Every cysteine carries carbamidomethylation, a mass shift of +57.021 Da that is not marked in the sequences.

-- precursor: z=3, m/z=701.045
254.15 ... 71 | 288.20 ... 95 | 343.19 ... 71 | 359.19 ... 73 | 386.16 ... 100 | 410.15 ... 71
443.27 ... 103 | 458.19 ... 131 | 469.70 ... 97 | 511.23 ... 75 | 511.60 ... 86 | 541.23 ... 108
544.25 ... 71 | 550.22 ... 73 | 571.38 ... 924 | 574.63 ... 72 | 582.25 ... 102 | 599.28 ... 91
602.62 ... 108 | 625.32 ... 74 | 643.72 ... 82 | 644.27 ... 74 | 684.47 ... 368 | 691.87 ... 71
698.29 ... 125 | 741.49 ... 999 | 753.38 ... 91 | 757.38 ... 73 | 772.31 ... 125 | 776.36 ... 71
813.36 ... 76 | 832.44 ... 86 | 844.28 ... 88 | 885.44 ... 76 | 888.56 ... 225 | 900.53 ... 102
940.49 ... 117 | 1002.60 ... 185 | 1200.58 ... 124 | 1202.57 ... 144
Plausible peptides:
* GLTAVSNNAGVDNFGLGLLLR, probability 0.90
Mods: none; Monoisotopic mass: 2100.1328 Da; Share of listed intensity explained: 55%; Backbone bonds with an ion: 8 of 20; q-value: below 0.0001; Observed mass: 2100.113 Da; Stretches of unproven order: G1-N8, A9-G10, V11-D12, G17-L19, L20-R21
Identified fragments: 741.49 (y7); 571.38 (y5); 684.47 (y6); 888.56 (y8); 1002.60 (y9); 386.16 (internal GVDN); 288.20 (y2); 885.44 (b10); 625.32 (b7-H2O); 359.19 (internal TAVS); 757.38 (b8); 254.15 (b3-H2O)

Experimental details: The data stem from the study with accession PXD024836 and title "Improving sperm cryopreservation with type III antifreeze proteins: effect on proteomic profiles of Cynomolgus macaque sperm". Sample conditions: organism: Macaca fascicularis; material: sperm. Proteolysis was carried out with trypsin. Acquired on timsTOF Pro.